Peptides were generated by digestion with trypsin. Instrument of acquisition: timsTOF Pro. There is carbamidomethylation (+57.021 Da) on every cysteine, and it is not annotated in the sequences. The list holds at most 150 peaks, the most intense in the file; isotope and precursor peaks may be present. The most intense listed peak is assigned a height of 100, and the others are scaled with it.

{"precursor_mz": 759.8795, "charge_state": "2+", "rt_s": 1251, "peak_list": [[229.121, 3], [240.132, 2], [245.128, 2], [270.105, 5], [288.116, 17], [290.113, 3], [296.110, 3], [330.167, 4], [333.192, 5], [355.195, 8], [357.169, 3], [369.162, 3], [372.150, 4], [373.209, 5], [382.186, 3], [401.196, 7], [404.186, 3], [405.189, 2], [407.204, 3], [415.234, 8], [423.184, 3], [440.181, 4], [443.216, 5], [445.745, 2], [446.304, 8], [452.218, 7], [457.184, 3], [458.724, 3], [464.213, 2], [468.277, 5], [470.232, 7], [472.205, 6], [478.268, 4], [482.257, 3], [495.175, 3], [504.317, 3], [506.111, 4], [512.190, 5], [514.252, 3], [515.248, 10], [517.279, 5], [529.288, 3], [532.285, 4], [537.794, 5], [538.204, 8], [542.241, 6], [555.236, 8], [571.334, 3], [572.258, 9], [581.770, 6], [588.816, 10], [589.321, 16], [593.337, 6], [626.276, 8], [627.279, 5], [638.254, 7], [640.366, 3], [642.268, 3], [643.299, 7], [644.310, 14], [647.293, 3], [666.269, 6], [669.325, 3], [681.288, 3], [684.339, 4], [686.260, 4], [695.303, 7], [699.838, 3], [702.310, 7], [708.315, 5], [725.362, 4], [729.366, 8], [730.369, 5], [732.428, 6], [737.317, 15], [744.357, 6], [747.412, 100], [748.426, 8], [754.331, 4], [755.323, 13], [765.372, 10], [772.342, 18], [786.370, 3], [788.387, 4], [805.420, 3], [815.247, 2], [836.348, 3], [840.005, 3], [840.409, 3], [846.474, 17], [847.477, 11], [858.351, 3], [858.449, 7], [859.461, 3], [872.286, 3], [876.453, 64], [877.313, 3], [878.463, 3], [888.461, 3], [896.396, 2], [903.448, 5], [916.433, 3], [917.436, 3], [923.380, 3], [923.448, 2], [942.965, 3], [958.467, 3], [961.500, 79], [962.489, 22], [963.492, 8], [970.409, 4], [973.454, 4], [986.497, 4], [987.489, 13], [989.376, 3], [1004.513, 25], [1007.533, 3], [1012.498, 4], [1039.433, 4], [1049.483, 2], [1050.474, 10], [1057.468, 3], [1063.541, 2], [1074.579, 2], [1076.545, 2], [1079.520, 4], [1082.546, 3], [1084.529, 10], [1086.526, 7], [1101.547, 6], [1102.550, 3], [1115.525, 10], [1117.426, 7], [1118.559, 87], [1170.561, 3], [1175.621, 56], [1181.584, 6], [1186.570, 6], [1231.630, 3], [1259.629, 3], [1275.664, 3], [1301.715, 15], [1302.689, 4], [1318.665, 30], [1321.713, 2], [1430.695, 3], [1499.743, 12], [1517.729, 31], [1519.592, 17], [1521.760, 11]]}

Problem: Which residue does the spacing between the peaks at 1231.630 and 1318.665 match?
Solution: The residue mass of serine (S) is 87.032, which matches the gap of 87.035.

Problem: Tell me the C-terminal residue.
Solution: K, that is, lysine.

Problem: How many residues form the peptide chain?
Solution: Residues: 13.

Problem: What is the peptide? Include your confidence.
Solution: AESINQEPGFLWK
How sure: 99%
Competing matches: none in contention

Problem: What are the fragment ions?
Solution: b3-H2O = 270.105 | b3 = 288.116 | y2 = 333.192 | internal NQE = 372.150 | b4 = 401.196 | b5 = 515.248 | y4 = 593.337 | b6-NH3 = 626.276 | b6-NH3 iso1 = 627.279 | b6 = 643.299 | y6 = 747.412 | b7-H2O = 754.331 | b7-NH3 = 755.323 | b7 = 772.342 | y7-H2O = 858.449 | y7 = 876.453 | y8-H2O = 986.497 | y8-NH3 = 987.489 | y8 = 1004.513 | y9-NH3 = 1101.547 | y9-NH3 iso1 = 1102.550 | y9 = 1118.559 | b11 = 1186.570 | y10 = 1231.630 | y11 = 1318.665 | y12-NH3 = 1430.695